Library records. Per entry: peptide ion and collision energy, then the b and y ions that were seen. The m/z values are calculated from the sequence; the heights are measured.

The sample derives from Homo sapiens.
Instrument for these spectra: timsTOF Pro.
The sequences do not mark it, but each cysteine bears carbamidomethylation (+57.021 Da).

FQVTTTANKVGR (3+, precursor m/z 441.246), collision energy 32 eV
    {331.209, 66} (y3+)
    {459.304, 9} (y4+)
    {496.264, 9} (b9++)
    {573.347, 100} (y5+)
    {644.384, 33} (y6+)
    {745.432, 95} (y7+)
    {846.479, 84} (y8+)
    {947.527, 41} (y9+)

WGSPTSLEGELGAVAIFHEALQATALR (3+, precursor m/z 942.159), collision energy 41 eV
    {331.140, 66} (b3+)
    {359.240, 45} (y3+)
    {685.383, 92} (y12++)
    {720.902, 41} (y13++)
    {729.357, 54} (b7+)
    {772.468, 57} (y7+)
    {834.465, 100} (y16++)
    {891.007, 60} (y17++)
    {984.039, 59} (y19++)
    {1048.560, 78} (y20++)
    {1105.102, 93} (y21++)
    {1148.618, 62} (y22++)
    {1247.669, 28} (y24++)
    {1256.675, 46} (y11+)

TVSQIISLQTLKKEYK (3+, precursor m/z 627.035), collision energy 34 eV
    {201.123, 50} (b2+)
    {288.155, 51} (b3+)
    {416.214, 65} (b4+)
    {439.219, 68} (y3+)
    {567.314, 48} (y4+)
    {575.845, 26} (y9++)
    {619.361, 100} (y10++)
    {675.903, 61} (y11++)
    {695.409, 53} (y5+)
    {732.445, 56} (y12++)
    {808.493, 86} (y6+)
    {839.991, 81} (y14++)
    {909.540, 74} (y7+)
    {1037.599, 32} (y8+)
    {1150.683, 92} (y9+)
    {1237.715, 47} (y10+)
    {1350.799, 57} (y11+)

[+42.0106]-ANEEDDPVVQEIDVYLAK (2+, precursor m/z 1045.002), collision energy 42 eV
    {331.234, 100} (y3+)
    {357.140, 63} (b3+)
    {486.183, 63} (b4+)
    {494.297, 42} (y4+)
    {593.366, 42} (y5+)
    {601.210, 61} (b5+)
    {708.393, 85} (y6+)
    {716.237, 51} (b6+)
    {813.290, 60} (b7+)
    {821.477, 28} (y7+)
    {912.358, 13} (b8+)
    {950.519, 47} (y8+)
    {1011.427, 44} (b9+)
    {1078.578, 41} (y9+)
    {1177.646, 33} (y10+)
    {1268.528, 6} (b11+)
    {1373.767, 18} (y12+)

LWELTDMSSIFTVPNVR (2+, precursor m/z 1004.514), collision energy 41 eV
    {300.171, 33} (b2+)
    {388.230, 41} (y3+)
    {429.213, 22} (b3+)
    {485.283, 100} (y4+)
    {542.297, 20} (b4+)
    {584.352, 21} (y5+)
    {643.345, 50} (b5+)
    {685.399, 42} (y6+)
    {758.372, 24} (b6+)
    {832.468, 71} (y7+)
    {889.412, 13} (b7+)
    {945.552, 31} (y8+)
    {976.444, 9} (b8+)
    {1032.584, 34} (y9+)
    {1063.476, 27} (b9+)
    {1119.616, 26} (y10+)
    {1176.561, 5} (b10+)
    {1323.629, 11} (b11+)
    {1365.683, 23} (y12+)
    {1523.745, 34} (b13+)
    {1579.815, 25} (y14+)

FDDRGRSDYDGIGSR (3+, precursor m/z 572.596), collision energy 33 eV
    {319.172, 58} (y3+)
    {374.180, 92} (b6++)
    {417.696, 54} (b7++)
    {475.210, 59} (b8++)
    {485.217, 77} (y9++)
    {489.278, 47} (y5+)
    {534.231, 22} (b4+)
    {591.779, 69} (y11++)
    {604.305, 36} (y6+)
    {614.255, 69} (b10++)
    {642.766, 100} (b11++)
    {699.308, 50} (b12++)
    {727.818, 78} (b13++)
    {767.368, 36} (y7+)
    {771.334, 95} (b14++)
    {969.427, 38} (y9+)
    {1453.678, 5} (y13+)

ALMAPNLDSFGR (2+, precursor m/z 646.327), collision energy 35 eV
    {316.169, 48} (b3+)
    {387.206, 51} (b4+)
    {466.241, 71} (y4+)
    {581.268, 57} (y5+)
    {694.352, 80} (y6+)
    {808.395, 49} (y7+)
    {905.448, 100} (y8+)
    {976.485, 62} (y9+)
    {1107.525, 25} (y10+)

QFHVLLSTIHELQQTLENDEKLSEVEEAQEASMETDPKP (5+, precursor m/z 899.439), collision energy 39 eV
    {341.218, 72} (y3+)
    {512.262, 37} (b4+)
    {652.295, 30} (y12++)
    {653.351, 62} (b11++)
    {709.893, 100} (b12++)
    {738.430, 32} (b6+)
    {817.376, 56} (y7+)
    {888.476, 57} (b15++)
    {904.408, 48} (y8+)
    {975.445, 48} (y9+)
    {1059.499, 38} (y19++)
    {1104.488, 48} (y10+)
    {1188.595, 46} (b20++)
    {1232.546, 20} (y11+)